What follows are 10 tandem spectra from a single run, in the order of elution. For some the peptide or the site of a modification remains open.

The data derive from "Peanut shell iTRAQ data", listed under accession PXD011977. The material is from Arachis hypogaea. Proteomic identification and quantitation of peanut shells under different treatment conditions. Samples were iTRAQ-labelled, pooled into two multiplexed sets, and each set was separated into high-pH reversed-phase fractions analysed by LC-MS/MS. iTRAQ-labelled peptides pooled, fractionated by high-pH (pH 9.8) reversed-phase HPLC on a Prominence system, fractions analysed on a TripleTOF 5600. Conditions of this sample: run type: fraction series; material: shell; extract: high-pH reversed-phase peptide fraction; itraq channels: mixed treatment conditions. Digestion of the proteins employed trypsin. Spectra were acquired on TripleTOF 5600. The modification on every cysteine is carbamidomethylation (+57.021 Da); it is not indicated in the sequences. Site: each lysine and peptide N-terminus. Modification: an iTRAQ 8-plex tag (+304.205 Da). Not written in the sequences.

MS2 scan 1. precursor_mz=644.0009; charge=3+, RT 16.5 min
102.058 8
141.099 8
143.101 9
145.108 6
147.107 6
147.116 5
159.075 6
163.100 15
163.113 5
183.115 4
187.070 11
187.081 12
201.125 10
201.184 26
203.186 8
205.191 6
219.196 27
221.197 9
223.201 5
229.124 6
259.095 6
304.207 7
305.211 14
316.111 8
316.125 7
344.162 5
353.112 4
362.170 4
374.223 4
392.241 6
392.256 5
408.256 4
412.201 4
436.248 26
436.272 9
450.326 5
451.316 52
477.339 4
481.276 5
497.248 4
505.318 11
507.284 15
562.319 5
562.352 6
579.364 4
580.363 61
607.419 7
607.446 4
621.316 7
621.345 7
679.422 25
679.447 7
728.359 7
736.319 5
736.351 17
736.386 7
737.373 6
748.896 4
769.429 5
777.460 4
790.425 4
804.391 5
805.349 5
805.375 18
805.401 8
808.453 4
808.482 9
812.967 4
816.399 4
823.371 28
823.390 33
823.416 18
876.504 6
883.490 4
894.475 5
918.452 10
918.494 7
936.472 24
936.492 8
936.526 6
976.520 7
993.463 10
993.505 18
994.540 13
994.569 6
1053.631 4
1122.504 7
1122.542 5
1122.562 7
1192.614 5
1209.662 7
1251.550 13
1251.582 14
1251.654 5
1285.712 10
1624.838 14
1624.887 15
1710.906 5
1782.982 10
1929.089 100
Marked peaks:
- 305.211: intact tag
- 316.111: GEE internal
- 408.256: a1
- 436.248: b1
- 451.316: y1
- 507.284: b2
- 562.352: y2-H2O
- 580.363: y2
- 621.345: b3
- 679.422: y3
- 736.351: b4
- 805.375: b5-H2O
- 808.482: y4
- 823.390: b5
- 918.452: b6-H2O
- 936.472: b6
- 976.520: y6-H2O
- 993.505: b7
- 994.540: y6
- 1122.542: b8
- 1251.582: b9
ID: MANDSIGEEVEK
Estimated confidence: 99%
Molecular formula: C67[13C]14H136N20[15N]2O29S
Monoisotopic mass: 1928.9975 Da
Intensity explained: 36%
Precursor neutral mass: 1928.981 Da

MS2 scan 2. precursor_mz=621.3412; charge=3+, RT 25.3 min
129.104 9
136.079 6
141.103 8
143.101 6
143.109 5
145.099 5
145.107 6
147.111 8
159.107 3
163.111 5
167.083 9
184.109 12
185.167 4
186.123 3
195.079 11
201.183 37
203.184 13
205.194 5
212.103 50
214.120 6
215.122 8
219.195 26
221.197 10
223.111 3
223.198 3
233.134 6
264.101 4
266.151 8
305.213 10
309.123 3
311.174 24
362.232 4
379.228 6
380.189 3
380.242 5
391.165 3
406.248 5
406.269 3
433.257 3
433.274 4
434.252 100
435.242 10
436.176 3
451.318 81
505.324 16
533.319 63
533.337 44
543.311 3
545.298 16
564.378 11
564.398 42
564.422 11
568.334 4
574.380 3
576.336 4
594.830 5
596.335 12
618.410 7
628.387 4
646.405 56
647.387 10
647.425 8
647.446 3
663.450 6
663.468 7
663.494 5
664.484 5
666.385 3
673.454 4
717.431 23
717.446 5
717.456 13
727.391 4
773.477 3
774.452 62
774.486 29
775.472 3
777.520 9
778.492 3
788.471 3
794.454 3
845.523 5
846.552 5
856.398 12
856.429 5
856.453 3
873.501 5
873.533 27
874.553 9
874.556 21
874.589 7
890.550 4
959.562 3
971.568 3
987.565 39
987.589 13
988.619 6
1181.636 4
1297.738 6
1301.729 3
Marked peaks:
- 305.213: intact tag
- 362.232: b1
- 433.274: b2
- 451.318: y1
- 568.334: y7++
- 596.335: b3
- 794.454: y4
- 856.429: b5
- 988.619: y6-H2O
ID: GAYMELVQSQK
Estimated confidence: 55%
Precursor neutral mass: 1861.002 Da
Probably co-isolated: EVIAGVNPNVIK (3+), giving b2 533.319, y2 564.398, b3 646.405, y3 663.468, b4 717.446, b6 873.533, b10 1297.738

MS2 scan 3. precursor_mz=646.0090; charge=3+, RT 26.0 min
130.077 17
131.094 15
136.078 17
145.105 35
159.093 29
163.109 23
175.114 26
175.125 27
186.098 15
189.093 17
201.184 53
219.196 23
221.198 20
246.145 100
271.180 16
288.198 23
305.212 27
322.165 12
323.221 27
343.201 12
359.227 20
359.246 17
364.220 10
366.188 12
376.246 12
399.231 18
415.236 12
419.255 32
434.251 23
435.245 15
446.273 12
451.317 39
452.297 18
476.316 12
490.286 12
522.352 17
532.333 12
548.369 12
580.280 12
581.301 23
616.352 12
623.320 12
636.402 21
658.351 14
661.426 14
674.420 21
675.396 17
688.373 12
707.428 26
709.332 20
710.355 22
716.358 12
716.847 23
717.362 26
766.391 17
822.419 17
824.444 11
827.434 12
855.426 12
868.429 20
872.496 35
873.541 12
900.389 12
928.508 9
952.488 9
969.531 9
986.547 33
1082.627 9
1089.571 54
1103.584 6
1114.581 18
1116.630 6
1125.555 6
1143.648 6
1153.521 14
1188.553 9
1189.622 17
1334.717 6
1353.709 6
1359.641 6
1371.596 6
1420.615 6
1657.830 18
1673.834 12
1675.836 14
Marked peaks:
- 305.212: intact tag
- 359.246: y3
- 434.251: b1
- 490.286: y4
- 581.301: b2
- 822.419: b4
- 872.496: y8
- 969.531: y9-NH3
- 986.547: y9
- 1673.834: b12-NH3
ID: EM[Oxidation]QIQNPTAIMIAR
Estimated confidence: 90%
Molecular formula: C75[13C]7H142N23[15N]O25S2
Monoisotopic mass: 1935.0225 Da
Intensity explained: 13%
Source protein: T-complex protein 1 subunit zeta (Ahy_A04g017088, A0A445D9Y2)
Precursor neutral mass: 1935.005 Da

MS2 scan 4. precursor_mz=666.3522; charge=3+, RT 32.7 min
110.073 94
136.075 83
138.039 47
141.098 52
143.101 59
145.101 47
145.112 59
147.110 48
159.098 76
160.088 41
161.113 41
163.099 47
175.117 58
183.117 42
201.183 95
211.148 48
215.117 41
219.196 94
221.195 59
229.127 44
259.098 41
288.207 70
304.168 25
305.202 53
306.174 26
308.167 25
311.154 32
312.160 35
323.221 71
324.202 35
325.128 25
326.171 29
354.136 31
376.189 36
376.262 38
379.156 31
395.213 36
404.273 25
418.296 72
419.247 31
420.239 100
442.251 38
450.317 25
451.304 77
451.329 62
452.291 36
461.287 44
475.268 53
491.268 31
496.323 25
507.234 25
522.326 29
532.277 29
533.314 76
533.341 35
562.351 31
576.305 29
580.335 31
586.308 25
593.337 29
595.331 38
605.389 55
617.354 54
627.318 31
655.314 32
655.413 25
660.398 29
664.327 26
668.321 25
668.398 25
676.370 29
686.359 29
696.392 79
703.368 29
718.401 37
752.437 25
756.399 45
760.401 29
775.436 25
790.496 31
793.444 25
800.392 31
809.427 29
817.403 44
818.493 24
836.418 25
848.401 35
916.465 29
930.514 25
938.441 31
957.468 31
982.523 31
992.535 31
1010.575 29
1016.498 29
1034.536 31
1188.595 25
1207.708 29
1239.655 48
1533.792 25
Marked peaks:
- 136.075: imm Y
- 175.117: y1
- 215.117: y2-NH3
- 229.127: y5-H2O++
- 376.189: y4
- 420.239: b1
- 475.268: y5
- 533.314: b2
- 668.398: a3
- 696.392: b3
- 800.392: y8-NH3
- 817.403: y8
- 916.465: y9
- 992.535: b6-H2O
- 1188.595: y12
ID: DLYINSAVQVDVSGGR
Estimated confidence: 99%
Molecular formula: C79[13C]7H141N24[15N]O29
Monoisotopic mass: 1996.0532 Da
Intensity explained: 18%
Precursor neutral mass: 1996.035 Da

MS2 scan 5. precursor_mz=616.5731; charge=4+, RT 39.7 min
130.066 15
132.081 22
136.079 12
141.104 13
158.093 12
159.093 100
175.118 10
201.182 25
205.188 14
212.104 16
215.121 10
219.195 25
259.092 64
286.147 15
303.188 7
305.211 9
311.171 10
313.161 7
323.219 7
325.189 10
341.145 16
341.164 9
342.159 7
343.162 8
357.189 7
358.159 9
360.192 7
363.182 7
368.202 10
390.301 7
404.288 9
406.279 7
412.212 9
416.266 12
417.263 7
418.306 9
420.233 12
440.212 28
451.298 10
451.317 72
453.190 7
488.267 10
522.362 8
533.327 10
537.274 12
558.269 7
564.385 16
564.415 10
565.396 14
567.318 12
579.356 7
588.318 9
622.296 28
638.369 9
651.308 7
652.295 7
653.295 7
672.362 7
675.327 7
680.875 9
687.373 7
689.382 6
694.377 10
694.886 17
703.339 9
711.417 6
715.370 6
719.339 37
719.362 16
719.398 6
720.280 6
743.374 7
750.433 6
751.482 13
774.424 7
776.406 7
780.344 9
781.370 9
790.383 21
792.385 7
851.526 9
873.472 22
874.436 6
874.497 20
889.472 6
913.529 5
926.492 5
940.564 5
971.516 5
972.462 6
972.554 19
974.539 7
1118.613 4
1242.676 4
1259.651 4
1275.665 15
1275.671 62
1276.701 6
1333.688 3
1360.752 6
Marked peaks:
- 158.093: y1-NH3
- 159.093: imm W
- 175.118: y1
- 305.211: intact tag
- 325.189: VAPG internal
- 357.189: WVA internal
- 363.182: y3
- 390.301: a1
- 533.327: b2
- 622.296: y6
- 694.886: b9++
- 719.339: y7
- 790.383: y8
- 874.497: b5
- 889.472: y9
- 1275.671: b8
ID: LDRGQTWNLWVAPGTTMGR
Estimated confidence: 50%
Competing matches: LDRGQTWNIWVAPGTTMGR 50%
Mass alone cannot separate the I and L versions.
Precursor neutral mass: 2462.263 Da

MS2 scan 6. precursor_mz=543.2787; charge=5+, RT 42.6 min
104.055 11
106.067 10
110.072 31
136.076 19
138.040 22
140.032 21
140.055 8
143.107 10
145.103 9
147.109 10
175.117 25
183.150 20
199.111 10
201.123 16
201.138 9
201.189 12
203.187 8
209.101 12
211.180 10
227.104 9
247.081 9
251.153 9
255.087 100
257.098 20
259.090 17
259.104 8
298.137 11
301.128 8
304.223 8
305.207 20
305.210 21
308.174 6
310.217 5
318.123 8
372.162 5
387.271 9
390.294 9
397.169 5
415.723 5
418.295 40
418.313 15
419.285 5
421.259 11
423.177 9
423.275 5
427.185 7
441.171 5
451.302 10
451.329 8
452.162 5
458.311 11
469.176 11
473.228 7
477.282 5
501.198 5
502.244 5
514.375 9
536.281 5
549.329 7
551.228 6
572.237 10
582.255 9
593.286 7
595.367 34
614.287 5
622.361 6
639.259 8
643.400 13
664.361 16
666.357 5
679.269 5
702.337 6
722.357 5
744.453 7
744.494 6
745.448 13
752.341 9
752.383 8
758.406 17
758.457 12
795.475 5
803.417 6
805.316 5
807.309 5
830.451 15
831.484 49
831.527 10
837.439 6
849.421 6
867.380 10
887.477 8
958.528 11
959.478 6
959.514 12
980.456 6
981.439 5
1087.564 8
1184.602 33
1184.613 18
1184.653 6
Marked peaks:
- 104.055: imm M
- 110.072: imm H
- 136.076: imm Y
- 175.117: y1
- 298.137: PEA internal
- 305.210: intact tag
- 308.174: HLG internal
- 387.271: y3
- 390.294: a1
- 418.295: b1
- 421.259: HLGI internal
- 427.185: PEAE internal
- 458.311: y4
- 549.329: b2
- 595.367: y5
- 664.361: b3
- 752.383: b17+++
- 887.477: y7
- 958.528: y8
- 959.478: y17-H2O++
- 1087.564: y9
- 1184.602: y10
ID: LMDIDSEHLGIPEAEYHAIVR
Estimated confidence: 99%
Molecular formula: C113[13C]7H190N31[15N]O37S
Monoisotopic mass: 2711.3896 Da
Intensity explained: 29%
Precursor neutral mass: 2711.357 Da

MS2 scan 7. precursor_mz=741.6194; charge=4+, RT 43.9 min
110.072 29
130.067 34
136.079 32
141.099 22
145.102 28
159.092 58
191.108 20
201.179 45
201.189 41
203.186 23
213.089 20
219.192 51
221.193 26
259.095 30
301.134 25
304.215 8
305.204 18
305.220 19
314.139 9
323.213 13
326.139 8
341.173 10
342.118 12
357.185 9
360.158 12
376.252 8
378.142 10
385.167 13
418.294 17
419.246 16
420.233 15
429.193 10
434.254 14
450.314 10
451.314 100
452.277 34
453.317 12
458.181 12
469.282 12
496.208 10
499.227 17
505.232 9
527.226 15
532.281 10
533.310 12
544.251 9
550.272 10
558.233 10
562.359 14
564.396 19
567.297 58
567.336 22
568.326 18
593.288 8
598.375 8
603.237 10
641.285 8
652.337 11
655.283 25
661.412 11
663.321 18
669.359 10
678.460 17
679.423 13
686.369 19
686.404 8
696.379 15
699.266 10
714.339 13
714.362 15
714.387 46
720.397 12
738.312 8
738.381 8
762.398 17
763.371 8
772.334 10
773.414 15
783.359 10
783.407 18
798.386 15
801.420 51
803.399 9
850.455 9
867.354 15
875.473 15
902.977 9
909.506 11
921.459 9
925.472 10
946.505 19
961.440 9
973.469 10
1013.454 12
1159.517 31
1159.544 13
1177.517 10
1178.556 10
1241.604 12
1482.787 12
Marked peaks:
- 110.072: imm H
- 159.092: imm W
- 429.193: YHQ internal
- 451.314: y1
- 452.277: b1
- 527.226: PEYH internal
- 558.233: EYHQ internal
- 564.396: y2
- 655.283: PEYHQ internal
- 661.412: y3-NH3
- 686.369: a3
- 696.379: b3-H2O
- 714.387: b3
- 773.414: a4
- 783.407: b4-H2O
- 801.420: b4
- 902.977: y12++
- 1013.454: b14-H2O++
- 1159.544: b7
ID: FDFSWGDPEYHQETLENLK
Estimated confidence: 90%
Molecular formula: C122[13C]14H195N31[15N]2O41
Monoisotopic mass: 2962.4599 Da
Intensity explained: 29%
Precursor neutral mass: 2962.448 Da

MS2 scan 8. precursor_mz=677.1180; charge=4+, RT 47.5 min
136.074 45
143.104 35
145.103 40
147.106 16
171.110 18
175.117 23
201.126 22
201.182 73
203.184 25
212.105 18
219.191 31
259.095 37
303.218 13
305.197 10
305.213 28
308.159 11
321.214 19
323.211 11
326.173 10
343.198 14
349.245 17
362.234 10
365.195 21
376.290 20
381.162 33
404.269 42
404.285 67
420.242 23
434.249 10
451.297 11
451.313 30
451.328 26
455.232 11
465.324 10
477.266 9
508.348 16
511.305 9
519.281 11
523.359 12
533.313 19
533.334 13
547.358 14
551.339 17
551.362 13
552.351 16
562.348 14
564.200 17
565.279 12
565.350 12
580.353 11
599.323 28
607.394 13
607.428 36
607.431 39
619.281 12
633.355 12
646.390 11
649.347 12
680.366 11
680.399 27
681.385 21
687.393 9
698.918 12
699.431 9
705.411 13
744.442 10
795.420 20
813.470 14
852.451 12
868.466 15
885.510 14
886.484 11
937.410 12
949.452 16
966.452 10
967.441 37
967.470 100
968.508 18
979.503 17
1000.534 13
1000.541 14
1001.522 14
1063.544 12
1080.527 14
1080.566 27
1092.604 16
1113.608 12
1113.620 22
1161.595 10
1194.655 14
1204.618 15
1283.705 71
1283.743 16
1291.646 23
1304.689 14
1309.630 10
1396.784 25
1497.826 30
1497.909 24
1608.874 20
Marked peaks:
- 136.074: imm Y
- 175.117: y1
- 305.213: intact tag
- 343.198: LQT internal
- 376.290: a1
- 404.285: b1
- 434.249: y4-H2O++
- 523.359: a2
- 533.334: b2-H2O
- 551.339: b2
- 580.353: y12+++
- 607.428: y2
- 633.355: y8-H2O++
- 680.399: b3
- 698.918: y9++
- 705.411: y3-NH3
- 795.420: b4
- 813.470: y11++
- 852.451: b5
- 885.510: y4
- 949.452: b6-H2O
- 967.470: b6
- 1000.534: y5
- 1080.566: b7
- 1113.620: y6
- 1283.743: y8
- 1291.646: b9-H2O
- 1396.784: y9
- 1608.874: y11-NH3
ID: VFEDGDLQTLGLLDYDKR
Estimated confidence: 99%
Molecular formula: C107[13C]14H193N29[15N]2O38
Monoisotopic mass: 2704.4533 Da
Intensity explained: 33%
Source protein: carotenoid 9,10-dioxygenase (Ahy_B08g089822, A0A444XYY6)
Precursor neutral mass: 2704.443 Da

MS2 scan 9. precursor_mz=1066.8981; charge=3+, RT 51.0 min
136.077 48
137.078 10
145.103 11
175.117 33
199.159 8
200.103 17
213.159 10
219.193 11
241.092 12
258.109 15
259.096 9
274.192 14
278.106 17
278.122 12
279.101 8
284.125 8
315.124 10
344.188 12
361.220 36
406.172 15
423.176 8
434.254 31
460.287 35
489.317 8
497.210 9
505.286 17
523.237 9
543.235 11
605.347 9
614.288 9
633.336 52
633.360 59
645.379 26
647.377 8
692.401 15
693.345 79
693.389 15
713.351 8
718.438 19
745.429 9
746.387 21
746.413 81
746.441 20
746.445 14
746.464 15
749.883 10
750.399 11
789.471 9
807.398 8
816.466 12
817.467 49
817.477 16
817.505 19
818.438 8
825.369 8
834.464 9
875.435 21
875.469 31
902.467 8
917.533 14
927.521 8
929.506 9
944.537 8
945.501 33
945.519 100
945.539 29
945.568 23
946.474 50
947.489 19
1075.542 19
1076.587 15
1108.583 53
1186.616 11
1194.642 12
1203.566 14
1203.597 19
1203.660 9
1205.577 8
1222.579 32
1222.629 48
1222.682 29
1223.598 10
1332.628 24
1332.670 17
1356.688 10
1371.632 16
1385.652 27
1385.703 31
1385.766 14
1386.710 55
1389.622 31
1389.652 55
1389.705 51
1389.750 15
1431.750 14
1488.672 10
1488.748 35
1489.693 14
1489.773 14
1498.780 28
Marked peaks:
- 136.077: imm Y
- 137.078: imm Y 13C
- 175.117: y1
- 274.192: y2
- 344.188: y3-NH3
- 361.220: y3
- 406.172: QYN internal
- 434.254: b1
- 460.287: y4
- 505.286: b2
- 605.347: a3
- 633.360: b3
- 645.379: y6
- 718.438: a4
- 746.413: y7
- 746.441: b4
- 817.477: b5
- 875.469: y8
- 917.533: a6
- 927.521: b6-H2O
- 945.539: b6
- 1075.542: y10
- 1108.583: b7
- 1194.642: a8
- 1203.597: y11
- 1222.629: b8
- 1332.628: y12
- 1371.632: y13-H2O
- 1385.703: b9
- 1389.652: y13
- 1488.748: y14
- 1498.780: b10
ID: EAQLAQYNYILVVGEQEAETGQVSVR
Estimated confidence: 99%
Molecular formula: C133[13C]7H224N37[15N]O47
Monoisotopic mass: 3197.6511 Da
Intensity explained: 42%
Precursor neutral mass: 3197.672 Da

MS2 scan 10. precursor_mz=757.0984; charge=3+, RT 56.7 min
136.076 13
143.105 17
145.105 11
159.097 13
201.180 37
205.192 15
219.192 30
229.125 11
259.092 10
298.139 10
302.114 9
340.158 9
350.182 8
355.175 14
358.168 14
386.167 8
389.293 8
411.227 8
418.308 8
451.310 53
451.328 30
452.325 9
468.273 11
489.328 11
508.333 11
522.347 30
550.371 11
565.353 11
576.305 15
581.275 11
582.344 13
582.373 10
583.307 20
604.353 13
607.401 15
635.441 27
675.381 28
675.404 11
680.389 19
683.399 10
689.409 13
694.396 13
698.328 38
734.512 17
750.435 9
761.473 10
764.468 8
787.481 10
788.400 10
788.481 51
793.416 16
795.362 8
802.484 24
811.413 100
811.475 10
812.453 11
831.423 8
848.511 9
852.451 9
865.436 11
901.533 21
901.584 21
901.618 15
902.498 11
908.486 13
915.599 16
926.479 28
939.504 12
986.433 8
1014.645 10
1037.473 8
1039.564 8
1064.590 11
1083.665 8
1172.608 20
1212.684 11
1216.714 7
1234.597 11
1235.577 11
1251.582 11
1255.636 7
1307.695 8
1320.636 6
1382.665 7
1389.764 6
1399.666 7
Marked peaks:
- 451.310: y1
- 489.328: b2
- 576.305: y7-NH3++
- 582.344: y2
- 604.353: b3
- 675.404: b4
- 683.399: y3
- 788.481: b5
- 811.475: y4
- 908.486: y5-H2O
- 926.479: y5
- 1014.645: b7
- 1039.564: y6
- 1083.665: b8-H2O
- 1212.684: b9-H2O
- 1255.636: y8
ID: ALDAIILSEIDQTMK
Estimated confidence: 99%
Molecular formula: C86[13C]14H173N23[15N]2O31S
Monoisotopic mass: 2268.2860 Da
Intensity explained: 21%
Precursor neutral mass: 2268.273 Da